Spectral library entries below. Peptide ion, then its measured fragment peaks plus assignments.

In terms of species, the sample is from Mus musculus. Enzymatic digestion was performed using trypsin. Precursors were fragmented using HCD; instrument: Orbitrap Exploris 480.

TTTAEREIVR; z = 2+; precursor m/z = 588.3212
129.103|3
130.086|15
136.076|4
142.097|3
157.097|7
158.092|5 (y1-NH3+)
159.076|4
173.092|3 (internal-TA)
173.128|3
175.121|66 (y1+)
185.092|12 (b2-H2O+)
203.102|23 (b2+)
242.115|2
257.161|6 (y2-NH3+)
274.189|4 (y2+)
286.142|14 (b3-H2O+)
336.712|28 (y5++)
357.178|3 (b4-H2O+)
387.272|15 (y3+)
428.237|3 (y7-NH3++)
436.752|4 (y7++)
437.735|2
442.189|2
469.756|7
478.761|8 (y8-NH3++)
487.276|8 (y8++)
498.296|4
511.276|6
516.320|10 (y4+)
528.794|4 (y9-H2O++)
529.292|5 (y9-NH3++)
537.799|9 (y9++)
539.544|2
544.298|5
548.792|6
557.305|17
561.799|3
566.309|100
570.807|5
579.318|36 (parent-H2O++)
630.402|3
655.390|13 (y5-NH3+)
660.332|6 (b6+)
672.397|2
761.380|7 (a7+)
784.433|23 (y6-NH3+)
789.370|15 (b7+)
801.428|3
812.455|5
855.467|39 (y7-NH3+)
874.458|7 (a8+)
902.460|21 (b8+)
912.500|4
913.509|7
931.510|4
939.493|3
956.516|56 (y8-NH3+)
973.530|25 (a9+)
1001.527|38 (b9+)
1019.537|11
1057.563|7 (y9-NH3+)
Confidence: confident, 99%